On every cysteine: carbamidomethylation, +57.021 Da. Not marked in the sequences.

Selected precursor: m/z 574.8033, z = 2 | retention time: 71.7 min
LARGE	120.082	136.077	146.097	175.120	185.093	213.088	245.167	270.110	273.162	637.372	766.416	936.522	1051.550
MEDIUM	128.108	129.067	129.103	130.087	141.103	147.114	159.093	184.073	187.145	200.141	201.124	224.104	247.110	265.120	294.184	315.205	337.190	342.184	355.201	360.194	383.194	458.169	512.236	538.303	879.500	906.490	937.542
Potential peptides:
#1 PDGLEVTYVR (99%)
Mods: none
Formula: C51H81N13O17
Monoisotopic mass: 1147.5873 Da
Mass error: +4.1 ppm
Bonds covered: 7 of 9
Neutral mass: 1147.592 Da
Fragment matches: 175.120 y1, 538.303 y4, 637.372 y5, 766.416 y6, 879.500 y7, 936.522 y8, 1051.550 y9, 213.088 b2, 270.110 b3, 383.194 b4, 512.236 b5, 185.093 a2, 355.201 a4, 201.124 internal VT, 247.110 internal TY-H2O, 265.120 internal TY, 136.077 imm. Y

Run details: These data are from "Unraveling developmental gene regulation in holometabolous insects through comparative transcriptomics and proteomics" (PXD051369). Source species: Bombyx mori. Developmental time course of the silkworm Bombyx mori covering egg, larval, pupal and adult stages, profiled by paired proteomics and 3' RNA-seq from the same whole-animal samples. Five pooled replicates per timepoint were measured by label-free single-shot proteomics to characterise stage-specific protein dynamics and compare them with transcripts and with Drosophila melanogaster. Recorded for this sample: material: whole animal; time: egg, freshly laid (white); stage: egg. Digestion enzyme: trypsin. Instrument: Orbitrap Exploris 480 (fragmentation by HCD).